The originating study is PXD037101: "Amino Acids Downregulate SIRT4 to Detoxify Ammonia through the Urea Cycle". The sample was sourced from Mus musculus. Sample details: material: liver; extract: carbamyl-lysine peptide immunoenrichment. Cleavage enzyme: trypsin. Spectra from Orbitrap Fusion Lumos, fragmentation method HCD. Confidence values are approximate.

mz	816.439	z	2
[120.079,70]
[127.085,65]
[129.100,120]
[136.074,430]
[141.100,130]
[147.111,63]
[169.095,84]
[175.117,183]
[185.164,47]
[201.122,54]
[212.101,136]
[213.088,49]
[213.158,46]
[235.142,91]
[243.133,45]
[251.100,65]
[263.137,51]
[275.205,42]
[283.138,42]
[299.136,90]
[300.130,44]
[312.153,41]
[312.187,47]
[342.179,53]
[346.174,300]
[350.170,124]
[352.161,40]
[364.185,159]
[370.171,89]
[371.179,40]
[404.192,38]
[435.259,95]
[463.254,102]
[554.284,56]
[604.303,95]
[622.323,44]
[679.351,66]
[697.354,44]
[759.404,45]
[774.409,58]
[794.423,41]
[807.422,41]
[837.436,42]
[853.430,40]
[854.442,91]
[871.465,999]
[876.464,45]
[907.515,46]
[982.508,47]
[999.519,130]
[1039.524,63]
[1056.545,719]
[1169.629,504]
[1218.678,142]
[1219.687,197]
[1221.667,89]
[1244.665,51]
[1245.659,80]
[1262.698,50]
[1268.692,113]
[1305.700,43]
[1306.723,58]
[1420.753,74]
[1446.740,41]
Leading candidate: LSYVLGQPGLSLNDR - 99%
Molecular formula: C72H118N20O23 | Monoisotopic mass: 1630.8679 Da | Measured neutral mass: 1630.863 Da | Stretches of unproven order: L1-S2, G9-L10, S11-L12, N13-D14
Fragment matches: Y immonium (136.074); y1 (175.117); int. VL-CO (185.164); b2 (201.122); int. VL (213.158); int. YV-CO (235.142); int. SY (251.100); int. YV (263.137); int. GQP (283.138); b3-H2O (346.174); int. SYV (350.170); b3 (364.185); y3 (404.192); a4 (435.259); b4 (463.254); y5 (604.303); y7 (774.409); parent-H2O 2+ (807.422); y8-NH3 (854.442); y8 (871.465); y9-NH3 (982.508); y9 (999.519); y10-NH3 (1039.524); y10 (1056.545); y11 (1169.629); y12 (1268.692)